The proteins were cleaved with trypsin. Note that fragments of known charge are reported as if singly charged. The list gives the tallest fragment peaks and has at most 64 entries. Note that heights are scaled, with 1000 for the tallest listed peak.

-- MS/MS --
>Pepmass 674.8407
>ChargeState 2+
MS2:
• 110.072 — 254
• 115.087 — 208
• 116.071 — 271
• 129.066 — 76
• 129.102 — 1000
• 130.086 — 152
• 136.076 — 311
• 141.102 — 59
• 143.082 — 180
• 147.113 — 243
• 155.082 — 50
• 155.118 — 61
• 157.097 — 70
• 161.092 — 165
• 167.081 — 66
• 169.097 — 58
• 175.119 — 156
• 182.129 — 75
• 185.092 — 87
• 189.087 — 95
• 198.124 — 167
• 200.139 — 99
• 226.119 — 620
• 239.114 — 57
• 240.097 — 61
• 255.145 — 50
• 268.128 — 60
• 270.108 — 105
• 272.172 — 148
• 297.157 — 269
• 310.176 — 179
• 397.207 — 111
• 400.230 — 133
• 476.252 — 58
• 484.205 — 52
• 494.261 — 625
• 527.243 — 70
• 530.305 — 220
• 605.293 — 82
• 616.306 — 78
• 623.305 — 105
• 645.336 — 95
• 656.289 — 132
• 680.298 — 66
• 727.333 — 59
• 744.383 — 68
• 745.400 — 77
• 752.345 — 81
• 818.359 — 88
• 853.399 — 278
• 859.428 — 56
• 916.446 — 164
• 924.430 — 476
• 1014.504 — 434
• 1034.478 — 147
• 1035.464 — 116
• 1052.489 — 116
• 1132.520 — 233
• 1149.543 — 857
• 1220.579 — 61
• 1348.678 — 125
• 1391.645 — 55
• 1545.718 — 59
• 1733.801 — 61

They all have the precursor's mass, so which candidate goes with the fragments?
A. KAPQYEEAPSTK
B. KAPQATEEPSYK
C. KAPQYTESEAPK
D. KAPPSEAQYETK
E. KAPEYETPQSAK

Candidate B, KAPQATEEPSYK.

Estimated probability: 0.99
Peak assignments:
* 129.102 = y1-H2O
* 130.086 = y1-NH3
* 136.076 = imm Y
* 141.102 = int. AP-CO
* 147.113 = y1
* 157.097 = int. PS-CO
* 167.081 = int. PS-H2O
* 169.097 = int. AP
* 182.129 = b2-H2O
* 185.092 = int. PS
* 198.124 = int. PQ-CO
* 200.139 = b2
* 226.119 = int. PQ
* 297.157 = int. APQ
* 310.176 = y2
* 397.207 = y3
* 476.252 = y4-H2O
* 494.261 = y4
* 527.243 = int. PQATE
* 605.293 = y5-H2O
* 623.305 = y5
* 656.289 = int. PQATEE
* 752.345 = y6
* 853.399 = y7
* 924.430 = y8
* 1034.478 = y9-H2O
* 1035.464 = y9-NH3
* 1052.489 = y9
* 1132.520 = y10-NH3
* 1149.543 = y10
* 1220.579 = y11
* 1348.678 = precursor